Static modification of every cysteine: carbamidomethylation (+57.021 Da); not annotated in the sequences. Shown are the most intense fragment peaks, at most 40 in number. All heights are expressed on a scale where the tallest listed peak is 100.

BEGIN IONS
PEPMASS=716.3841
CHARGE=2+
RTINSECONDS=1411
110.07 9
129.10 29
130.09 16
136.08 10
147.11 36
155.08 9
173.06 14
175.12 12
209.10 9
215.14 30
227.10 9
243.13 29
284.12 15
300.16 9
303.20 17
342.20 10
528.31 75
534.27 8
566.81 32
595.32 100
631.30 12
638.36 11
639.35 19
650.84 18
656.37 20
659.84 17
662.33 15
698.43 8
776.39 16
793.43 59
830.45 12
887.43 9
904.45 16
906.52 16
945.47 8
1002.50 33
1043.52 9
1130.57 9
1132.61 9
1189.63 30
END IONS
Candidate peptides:
1. LEGPELHQPQGVK, very strong, 99%
Elemental formula: C63H102N18O20
Precursor error: +1.3 ppm
Share of listed intensity explained: 76%
Bonds covered: 9 of 12
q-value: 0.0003
Protein: Multifunctional fusion protein (LOC116293545, A0A6P8HW32)
Order taken from the database: P4-E5, P9-Q10, G11-V12
Peak annotations: 110.07: imm H, 129.10: y1-H2O+, 130.09: y1-NH3+, 147.11: y1+, 155.08: int GP, 215.14: a2+, 227.10: int PE, 243.13: b2+, 284.12: int EGP, 300.16: b3+, 303.20: y3+, 528.31: y5+, 566.81: y10++, 595.32: y11++, 650.84: y12-H2O++, 656.37: y6+, 659.84: y12++, 776.39: b7+, 793.43: y7+, 887.43: b8-NH3+, 904.45: b8+, 906.52: y8+, 1132.61: y10+, 1189.63: y11+

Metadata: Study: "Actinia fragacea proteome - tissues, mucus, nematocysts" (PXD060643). The sample under study is from Actinia fragacea. Experimental condition: extract: SDT buffer protein extract, trypsin digest. Digestion: trypsin. Tandem mass spectra were obtained on Q Exactive HF by means of HCD fragmentation.